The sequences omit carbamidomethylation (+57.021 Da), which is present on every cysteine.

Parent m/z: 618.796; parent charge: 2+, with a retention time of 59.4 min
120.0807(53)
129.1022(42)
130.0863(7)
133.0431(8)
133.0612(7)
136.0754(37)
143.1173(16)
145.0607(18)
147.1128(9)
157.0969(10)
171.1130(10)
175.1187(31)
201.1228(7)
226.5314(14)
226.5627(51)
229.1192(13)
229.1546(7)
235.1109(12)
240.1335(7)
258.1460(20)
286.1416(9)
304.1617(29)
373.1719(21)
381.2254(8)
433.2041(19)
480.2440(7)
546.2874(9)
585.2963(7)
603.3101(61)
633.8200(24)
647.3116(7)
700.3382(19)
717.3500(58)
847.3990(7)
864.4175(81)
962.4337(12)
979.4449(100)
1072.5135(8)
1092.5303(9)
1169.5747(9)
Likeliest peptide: SGLDFNGIEER
Probability correct: 99%
Modified residues: none
Theoretical neutral mass: 1235.5782 Da
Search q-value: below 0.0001
Protein match: 3-oxoacyl-[acyl-carrier-protein] synthase 2 (Ferpe_0891, H9UBW0)
Species: Fervidobacterium pennivorans
Measured neutral mass: 1235.577 Da
Specificity: one end was not made by the enzyme
Order not shown by the fragments: S1-G2
Explained peaks: {"y_8": 979.4449, "y_7": 864.4175, "y_5": 603.3101, "y_6": 717.3500, "F immonium": 120.0807, "y_1": 175.1187, "y_2": 304.1617, "b_4": 373.1719, "b_3": 258.1460, "y_3": 433.2041, "b_2": 145.0607, "GL-CO internal": 143.1173, "LD internal": 229.1192, "GL internal": 171.1130, "y_4": 546.2874, "y_9": 1092.5303, "GLD internal": 286.1416, "y_5-H2O": 585.2963, "b_3-H2O": 240.1335, "LD-CO internal": 201.1228, "y_7-NH3": 847.3990}

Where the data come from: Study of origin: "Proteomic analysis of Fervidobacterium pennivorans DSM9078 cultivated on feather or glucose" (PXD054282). Sample organism: Fervidobacterium pennivorans DSM 9078. Sample details: strain: DSM 9078; genome: CP003260. Protein cleavage by trypsin. Instrument | Orbitrap Exploris 480.